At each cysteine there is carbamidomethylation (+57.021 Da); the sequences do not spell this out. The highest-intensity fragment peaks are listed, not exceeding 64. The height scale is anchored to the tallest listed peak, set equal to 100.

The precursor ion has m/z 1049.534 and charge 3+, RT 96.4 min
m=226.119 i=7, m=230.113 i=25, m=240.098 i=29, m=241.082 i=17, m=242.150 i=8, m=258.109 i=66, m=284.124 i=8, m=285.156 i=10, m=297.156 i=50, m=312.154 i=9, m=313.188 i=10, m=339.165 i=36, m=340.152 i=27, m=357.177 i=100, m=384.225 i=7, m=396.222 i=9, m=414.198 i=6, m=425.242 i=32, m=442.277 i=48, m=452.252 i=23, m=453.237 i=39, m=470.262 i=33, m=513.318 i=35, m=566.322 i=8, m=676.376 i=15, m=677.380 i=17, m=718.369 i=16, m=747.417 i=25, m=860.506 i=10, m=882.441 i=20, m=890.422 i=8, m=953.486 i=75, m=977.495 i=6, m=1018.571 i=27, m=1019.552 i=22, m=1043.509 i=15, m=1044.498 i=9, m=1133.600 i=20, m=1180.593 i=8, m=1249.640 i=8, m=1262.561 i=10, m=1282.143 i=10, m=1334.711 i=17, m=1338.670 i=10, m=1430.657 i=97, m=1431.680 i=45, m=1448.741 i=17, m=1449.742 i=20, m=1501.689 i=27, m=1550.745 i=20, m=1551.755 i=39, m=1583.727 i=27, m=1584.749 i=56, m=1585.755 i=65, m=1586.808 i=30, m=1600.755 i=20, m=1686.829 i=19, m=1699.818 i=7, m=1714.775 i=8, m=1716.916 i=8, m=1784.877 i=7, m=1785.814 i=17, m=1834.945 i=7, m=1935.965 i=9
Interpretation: HALDGVFAAAPAQVVVVAPAGWEGDAETELR
Assignment confidence: 90%
PTMs: none
Elemental formula: C141H216N38O44
Calculated mass: 3145.5833 Da
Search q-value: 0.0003
Measured neutral mass: 3145.580 Da
Ion assignments: 718.369 [y6+]; 890.422 [y8+]; 1262.561 [y11+]; 1430.657 [y13+]; 1501.689 [y14+]; 1600.755 [y15+]; 1699.818 [y16+]; 297.156 [b6++]; 882.441 [b9+]; 953.486 [b10+]; 1249.640 [b13+]; 1716.916 [b18+]; 1583.727 [y15-NH3+]; 226.119 [internal PAG]; 396.222 [internal PAQV]
Another precursor seems to contribute: QEVILSGPGESLTFTHDTVDSALAYAPGIR [z=3] - 258.109 [b2+]; 357.177 [b3+]; 442.277 [y4+]; 470.262 [b4+]; 676.376 [y6+]; 747.417 [y7+]; 1018.571 [y10+]; 1448.741 [y14+]

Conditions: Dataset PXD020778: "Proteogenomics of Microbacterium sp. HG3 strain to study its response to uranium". The sample originates from Microbacterium sp. The sample: strain: HG3. Proteins were proteolysed with trypsin. Spectra were acquired on Q Exactive HF.